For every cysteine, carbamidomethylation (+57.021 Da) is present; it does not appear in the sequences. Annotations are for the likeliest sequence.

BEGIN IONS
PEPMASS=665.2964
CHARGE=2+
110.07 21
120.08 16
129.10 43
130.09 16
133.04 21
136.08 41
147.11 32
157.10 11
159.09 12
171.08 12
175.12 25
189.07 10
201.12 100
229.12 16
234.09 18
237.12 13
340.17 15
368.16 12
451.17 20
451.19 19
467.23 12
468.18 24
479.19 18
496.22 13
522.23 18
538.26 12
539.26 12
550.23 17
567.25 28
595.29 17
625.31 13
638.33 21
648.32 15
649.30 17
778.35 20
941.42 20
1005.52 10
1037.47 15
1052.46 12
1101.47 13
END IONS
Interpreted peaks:
  120.08 F immonium
  129.10 y1-H2O
  130.09 y1-NH3
  133.04 C(cam) immonium
  147.11 y1
  201.12 a2
  229.12 b2
  1037.47 y9-CH4SO
  1101.47 y9
Call: DIGTECM[+15.9949]NFVK
Confidence in the match: about even

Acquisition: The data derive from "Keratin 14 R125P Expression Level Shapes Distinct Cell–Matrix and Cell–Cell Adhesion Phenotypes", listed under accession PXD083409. organism=Homo sapiens. Conditions of this sample: material: integrin adhesion complexes from keratinocytes; time: 72 h culture; extract: DTBP-crosslinked integrin adhesion complex isolation, in-gel trypsin digestion. Proteins were proteolysed with trypsin. Tandem mass spectra were obtained on Q Exactive HF.